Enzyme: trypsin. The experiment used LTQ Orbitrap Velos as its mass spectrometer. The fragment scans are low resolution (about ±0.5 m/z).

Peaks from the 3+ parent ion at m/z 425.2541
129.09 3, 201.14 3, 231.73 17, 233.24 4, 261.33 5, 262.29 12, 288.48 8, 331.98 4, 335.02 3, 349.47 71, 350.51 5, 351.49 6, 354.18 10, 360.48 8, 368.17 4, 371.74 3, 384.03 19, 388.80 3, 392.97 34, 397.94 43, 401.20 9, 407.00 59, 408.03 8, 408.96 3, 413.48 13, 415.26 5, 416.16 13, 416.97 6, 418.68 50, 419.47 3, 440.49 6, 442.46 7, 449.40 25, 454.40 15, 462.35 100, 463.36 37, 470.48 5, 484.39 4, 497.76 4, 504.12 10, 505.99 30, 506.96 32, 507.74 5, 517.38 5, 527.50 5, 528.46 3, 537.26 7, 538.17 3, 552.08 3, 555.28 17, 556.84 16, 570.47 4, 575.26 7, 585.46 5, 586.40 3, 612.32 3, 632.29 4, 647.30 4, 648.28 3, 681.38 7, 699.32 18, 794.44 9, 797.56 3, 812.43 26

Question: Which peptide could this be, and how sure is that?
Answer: AKELIGSIISSR
Est. probability: 99%

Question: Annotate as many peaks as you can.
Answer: 262.29 = y2+ +SR, 462.35 = y4+ +IS, 231.73 = y4++, 575.26 = y5+ +I, 555.28 = b5+, 612.32 = b6+ +G, 699.32 = b7+ +S, 812.43 = b8+ +I, 407.00 = b8++, 506.96 = b10++ +IS, 794.44 = b8-H2O+, 397.94 = b8-H2O++, 454.40 = b9-H2O++

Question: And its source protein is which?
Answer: K Homology domain-containing protein (BEMITA_LOCUS14208, A0A9P0APU7), residues 169 to 180; the same sequence is also encoded elsewhere (other genes: 1).

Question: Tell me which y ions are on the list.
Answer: y2, y4 and y5.

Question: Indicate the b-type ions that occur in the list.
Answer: b5, b6, b7, b8 and b10.

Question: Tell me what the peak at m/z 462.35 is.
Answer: The signal at m/z 462.35 corresponds to y4+, namely the last 4 residues (ISSR), charge 1+.